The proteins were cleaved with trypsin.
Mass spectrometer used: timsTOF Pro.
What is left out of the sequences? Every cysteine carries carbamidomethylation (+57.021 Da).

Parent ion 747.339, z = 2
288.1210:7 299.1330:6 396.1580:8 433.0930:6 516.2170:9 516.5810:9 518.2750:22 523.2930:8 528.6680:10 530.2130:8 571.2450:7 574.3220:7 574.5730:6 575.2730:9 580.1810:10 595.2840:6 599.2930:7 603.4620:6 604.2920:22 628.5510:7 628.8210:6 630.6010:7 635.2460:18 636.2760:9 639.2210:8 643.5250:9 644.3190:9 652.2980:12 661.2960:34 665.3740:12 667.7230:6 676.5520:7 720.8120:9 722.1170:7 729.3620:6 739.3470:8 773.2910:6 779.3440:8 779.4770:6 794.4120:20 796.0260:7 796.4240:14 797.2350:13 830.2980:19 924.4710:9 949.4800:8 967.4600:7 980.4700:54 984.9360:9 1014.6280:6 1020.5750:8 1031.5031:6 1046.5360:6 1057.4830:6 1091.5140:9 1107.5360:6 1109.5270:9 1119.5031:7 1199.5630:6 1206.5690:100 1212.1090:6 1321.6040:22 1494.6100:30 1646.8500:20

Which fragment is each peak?
288.1210: b3
571.2450: b6
595.2840: y10-NH3++
652.2980: y11-H2O++
661.2960: y11++
665.3740: y5
794.4120: y6
980.4700: y8
1091.5140: y9-H2O
1109.5270: y9
1206.5690: y10
1321.6040: y11

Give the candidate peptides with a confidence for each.
TADPEGEEFPVFR
Confidence in the match: 99%
Runners-up: none

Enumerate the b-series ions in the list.
b3 and b6.

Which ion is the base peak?
The peak at m/z 1206.5690 is the ion y10, which here means the last 10 residues (PEGEEFPVFR), charge 1+.